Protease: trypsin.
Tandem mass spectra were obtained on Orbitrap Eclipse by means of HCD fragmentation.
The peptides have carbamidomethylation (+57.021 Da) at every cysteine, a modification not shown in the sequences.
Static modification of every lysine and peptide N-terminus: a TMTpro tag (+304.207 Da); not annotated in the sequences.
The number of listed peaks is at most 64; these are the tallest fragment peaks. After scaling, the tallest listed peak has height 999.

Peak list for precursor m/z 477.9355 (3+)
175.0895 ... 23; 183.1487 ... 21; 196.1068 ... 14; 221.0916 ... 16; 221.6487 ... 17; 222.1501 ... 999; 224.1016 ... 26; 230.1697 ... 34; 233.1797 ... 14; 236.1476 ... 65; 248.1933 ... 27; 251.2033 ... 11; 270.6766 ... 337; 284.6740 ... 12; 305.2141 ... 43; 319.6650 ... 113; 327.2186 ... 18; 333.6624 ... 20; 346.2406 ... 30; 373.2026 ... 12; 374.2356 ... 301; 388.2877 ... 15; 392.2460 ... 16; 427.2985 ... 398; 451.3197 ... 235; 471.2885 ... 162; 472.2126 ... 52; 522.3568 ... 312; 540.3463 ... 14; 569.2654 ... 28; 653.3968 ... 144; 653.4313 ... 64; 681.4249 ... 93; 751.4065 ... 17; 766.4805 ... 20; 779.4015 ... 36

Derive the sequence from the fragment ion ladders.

The precursor is at m/z 477.9355, its charge is 3+, and its neutral mass is 1430.785 Da.

From the C-terminus, the y series, with water plus one proton (19.018) as its origin:
y1 451.3197: +432.3019 = K(+304.21)
y2 522.3568: +71.0371 = A
y3 653.3968: +131.0400 = M
y4 766.4805: +113.0837 = L/I
Taking the last y ion from MH+ leaves 665.31 = a gap of unknown composition

Here is the b series, read from the N-terminus and starting from a proton (1.007):
b1 472.2126: +471.2053 = S(+79.97) with the terminal +304.21
b2 569.2654: +97.0528 = P
b4 779.4015: +210.1361 = a gap (could be L/I + P, in either order)
Delta (MH+ - H2O - last b): 634.38 = a gap of unknown composition

b 569.2654 plus y 766.4805 differs from the neutral mass plus two protons by 97.05 = P

The peptide matched here is S[Phospho]PPLMAK; its mass is calculated as 1430.785 Da. The mass differences alone cannot distinguish L from I.

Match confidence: almost certain, 99%
Matched peaks:
451.3197	y1
522.3568	y2
653.3968	y3
766.4805	y4
472.2126	b1
569.2654	b2
779.4015	b4
471.2885	b2-H3PO4
681.4249	b4-H3PO4
751.4065	a4
305.2141	tag ion